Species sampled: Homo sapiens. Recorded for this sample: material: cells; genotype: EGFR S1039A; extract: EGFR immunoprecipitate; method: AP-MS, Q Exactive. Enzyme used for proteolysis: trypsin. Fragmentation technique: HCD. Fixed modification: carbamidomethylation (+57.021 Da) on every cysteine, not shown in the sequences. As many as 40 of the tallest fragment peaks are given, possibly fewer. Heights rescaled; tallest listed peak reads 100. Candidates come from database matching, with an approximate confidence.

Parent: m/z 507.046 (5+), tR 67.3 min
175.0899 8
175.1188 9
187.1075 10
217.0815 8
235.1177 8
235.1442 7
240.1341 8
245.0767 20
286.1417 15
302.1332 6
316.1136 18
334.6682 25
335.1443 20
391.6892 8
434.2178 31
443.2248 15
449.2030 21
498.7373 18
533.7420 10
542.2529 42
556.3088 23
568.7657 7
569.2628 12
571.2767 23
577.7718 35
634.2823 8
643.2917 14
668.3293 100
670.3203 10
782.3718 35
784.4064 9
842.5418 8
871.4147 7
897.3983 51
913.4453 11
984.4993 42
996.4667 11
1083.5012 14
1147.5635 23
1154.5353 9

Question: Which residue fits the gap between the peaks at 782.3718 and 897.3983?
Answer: Taking the difference yields 115.0265, in agreement with aspartate (D), residue mass 115.0269.

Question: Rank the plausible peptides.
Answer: ANKEILDEAYVMASVDNPHVCR (99%)

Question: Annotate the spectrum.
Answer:
y1: 175.1188
internal SV: 187.1075
internal DE-28: 217.0815
internal PH: 235.1177
internal DE: 245.0767
y4^2: 286.1417
internal SVD: 302.1332
internal DEA: 316.1136
y5^2: 334.6682
y6^2: 391.6892
y3: 434.2178
b4: 443.2248
y7^2: 449.2030
y8^2: 498.7373
y9-17^2: 533.7420
y9^2: 542.2529
b5: 556.3088
y10-18^2: 568.7657
y10-17^2: 569.2628
y4: 571.2767
y10^2: 577.7718
y11-18^2: 634.2823
y11^2: 643.2917
y5: 668.3293
y6: 782.3718
y7: 897.3983
b9: 984.4993
y8: 996.4667
y9: 1083.5012
b10: 1147.5635
y10: 1154.5353

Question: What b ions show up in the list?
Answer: b4, b5, b9 and b10.

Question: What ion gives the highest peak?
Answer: m/z 668.3293 represents y5, namely the last 5 residues (PHVCR), charge 1+.

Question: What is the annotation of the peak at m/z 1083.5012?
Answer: What appears at m/z 1083.5012 is y9, namely the last 9 residues (SVDNPHVCR), charge 1+.